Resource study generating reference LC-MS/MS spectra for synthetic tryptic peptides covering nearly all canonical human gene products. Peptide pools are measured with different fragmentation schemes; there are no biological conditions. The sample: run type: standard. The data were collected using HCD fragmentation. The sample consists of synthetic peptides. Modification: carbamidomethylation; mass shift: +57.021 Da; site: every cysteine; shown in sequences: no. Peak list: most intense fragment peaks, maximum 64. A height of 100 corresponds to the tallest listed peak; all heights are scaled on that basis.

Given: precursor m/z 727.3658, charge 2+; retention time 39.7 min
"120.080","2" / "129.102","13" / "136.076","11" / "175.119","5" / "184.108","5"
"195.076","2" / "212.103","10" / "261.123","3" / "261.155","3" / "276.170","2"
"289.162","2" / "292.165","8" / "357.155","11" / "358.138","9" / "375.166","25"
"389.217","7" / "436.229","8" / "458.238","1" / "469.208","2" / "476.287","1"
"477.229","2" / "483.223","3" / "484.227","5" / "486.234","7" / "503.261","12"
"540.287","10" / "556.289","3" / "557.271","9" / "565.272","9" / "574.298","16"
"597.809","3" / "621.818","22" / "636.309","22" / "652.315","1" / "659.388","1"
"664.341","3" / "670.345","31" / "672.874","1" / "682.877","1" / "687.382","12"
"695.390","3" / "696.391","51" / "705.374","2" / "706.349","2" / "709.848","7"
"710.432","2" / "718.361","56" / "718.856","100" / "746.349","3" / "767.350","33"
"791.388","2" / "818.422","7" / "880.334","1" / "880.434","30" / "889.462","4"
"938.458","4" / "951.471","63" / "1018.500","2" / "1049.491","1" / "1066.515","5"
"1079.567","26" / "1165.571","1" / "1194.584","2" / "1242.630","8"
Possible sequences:
  NPYKALMAEFNR (confidence 99%)
Modified residues: none; Molecular formula: C65H100N18O18S; Cleavages seen: 11 of 11; Precursor neutral mass: 1452.717 Da; Order taken from the database: none
Explained peaks:
"120.080","2" <imm(F)> / "129.102","13" <?> / "136.076","11" <imm(Y)> / "175.119","5" <y1> / "184.108","5" <a2>
"195.076","2" <b2-NH3> / "212.103","10" <b2> / "261.123","3" <PY internal> / "261.155","3" <?> / "276.170","2" <?>
"289.162","2" <y2> / "292.165","8" <YK internal> / "357.155","11" <b3-H2O> / "358.138","9" <b3-NH3> / "375.166","25" <b3>
"389.217","7" <PYK internal> / "436.229","8" <y3> / "458.238","1" <?> / "469.208","2" <?> / "476.287","1" <YKAL internal>
"477.229","2" <?> / "483.223","3" <?> / "484.227","5" <?> / "486.234","7" <b4-NH3> / "503.261","12" <b4>
"540.287","10" <y9++> / "556.289","3" <b5-H2O> / "557.271","9" <b5-NH3> / "565.272","9" <y4> / "574.298","16" <b5>
"597.809","3" <?> / "621.818","22" <y10++> / "636.309","22" <y5> / "652.315","1" <?> / "659.388","1" <a6>
"664.341","3" <?> / "670.345","31" <y11++> / "672.874","1" <?> / "682.877","1" <?> / "687.382","12" <b6>
"695.390","3" <?> / "696.391","51" <?> / "705.374","2" <?> / "706.349","2" <?> / "709.848","7" <?>
"710.432","2" <?> / "718.361","56" <precursor-H2O++> / "718.856","100" <precursor-NH3++> / "746.349","3" <?> / "767.350","33" <y6>
"791.388","2" <?> / "818.422","7" <b7> / "880.334","1" <?> / "880.434","30" <y7> / "889.462","4" <b8>
"938.458","4" <?> / "951.471","63" <y8> / "1018.500","2" <b9> / "1049.491","1" <?> / "1066.515","5" <?>
"1079.567","26" <y9> / "1165.571","1" <b10> / "1194.584","2" <?> / "1242.630","8" <y10>